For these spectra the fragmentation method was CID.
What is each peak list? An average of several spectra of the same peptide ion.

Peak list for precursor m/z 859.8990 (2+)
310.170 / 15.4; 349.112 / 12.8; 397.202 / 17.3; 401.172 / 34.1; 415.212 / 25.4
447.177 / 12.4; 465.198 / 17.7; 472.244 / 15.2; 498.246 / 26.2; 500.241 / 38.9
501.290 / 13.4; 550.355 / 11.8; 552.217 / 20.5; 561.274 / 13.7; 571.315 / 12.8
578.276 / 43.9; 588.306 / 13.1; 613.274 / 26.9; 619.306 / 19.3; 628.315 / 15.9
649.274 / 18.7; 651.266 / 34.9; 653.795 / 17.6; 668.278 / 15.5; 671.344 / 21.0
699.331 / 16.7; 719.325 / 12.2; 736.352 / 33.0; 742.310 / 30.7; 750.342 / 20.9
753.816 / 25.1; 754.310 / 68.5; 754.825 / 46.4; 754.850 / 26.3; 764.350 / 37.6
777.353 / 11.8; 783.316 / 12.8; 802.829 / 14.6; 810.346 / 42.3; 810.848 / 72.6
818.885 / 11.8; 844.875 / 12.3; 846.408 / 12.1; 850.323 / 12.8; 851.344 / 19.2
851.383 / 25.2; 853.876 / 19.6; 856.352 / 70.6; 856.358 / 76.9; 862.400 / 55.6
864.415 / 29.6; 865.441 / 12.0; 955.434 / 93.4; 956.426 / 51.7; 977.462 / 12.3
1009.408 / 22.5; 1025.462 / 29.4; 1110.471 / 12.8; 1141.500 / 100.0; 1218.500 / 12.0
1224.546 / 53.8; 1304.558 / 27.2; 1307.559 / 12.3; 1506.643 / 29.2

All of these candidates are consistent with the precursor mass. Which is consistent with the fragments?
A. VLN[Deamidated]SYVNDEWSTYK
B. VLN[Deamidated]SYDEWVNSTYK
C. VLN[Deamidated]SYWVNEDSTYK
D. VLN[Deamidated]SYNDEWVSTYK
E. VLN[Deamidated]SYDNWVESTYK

C. Matched b and y ions: 9 for A, 9 for B, 15 for C, 9 for D and 9 for E.

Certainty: near certain
Fragment assignments:
y2 310.170
b4-H2O 397.202
b4 415.212
y4 498.246
b5 578.276
y5 613.274
a6 736.352
y6 742.310
y12^2 753.816
b6 764.350
y13^2 810.346
y13^2+i 810.848
b7-NH3 846.408
precursor-NH3^2 851.383
y7 856.358
y8 955.434
y8+i 956.426
b8 977.462
y9 1141.500
y10 1304.558
y12 1506.643